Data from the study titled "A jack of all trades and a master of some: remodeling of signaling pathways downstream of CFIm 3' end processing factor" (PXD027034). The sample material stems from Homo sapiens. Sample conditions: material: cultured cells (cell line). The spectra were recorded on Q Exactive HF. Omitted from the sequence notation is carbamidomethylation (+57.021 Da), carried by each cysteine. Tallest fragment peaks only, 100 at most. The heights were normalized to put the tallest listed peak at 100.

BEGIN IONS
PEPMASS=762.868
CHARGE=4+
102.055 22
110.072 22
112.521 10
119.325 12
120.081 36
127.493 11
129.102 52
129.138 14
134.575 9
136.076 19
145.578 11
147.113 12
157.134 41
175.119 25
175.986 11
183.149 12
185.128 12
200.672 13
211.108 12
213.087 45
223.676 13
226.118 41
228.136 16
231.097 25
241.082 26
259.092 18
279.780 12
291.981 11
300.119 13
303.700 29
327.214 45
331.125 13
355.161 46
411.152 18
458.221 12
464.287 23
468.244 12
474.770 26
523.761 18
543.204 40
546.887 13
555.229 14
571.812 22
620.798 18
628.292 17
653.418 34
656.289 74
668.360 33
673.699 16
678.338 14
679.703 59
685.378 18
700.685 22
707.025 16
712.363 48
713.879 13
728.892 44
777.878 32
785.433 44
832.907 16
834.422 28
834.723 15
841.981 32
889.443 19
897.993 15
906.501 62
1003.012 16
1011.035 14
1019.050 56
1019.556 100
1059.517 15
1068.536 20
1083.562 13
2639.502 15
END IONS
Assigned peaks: none made
Sequences that fit: not identified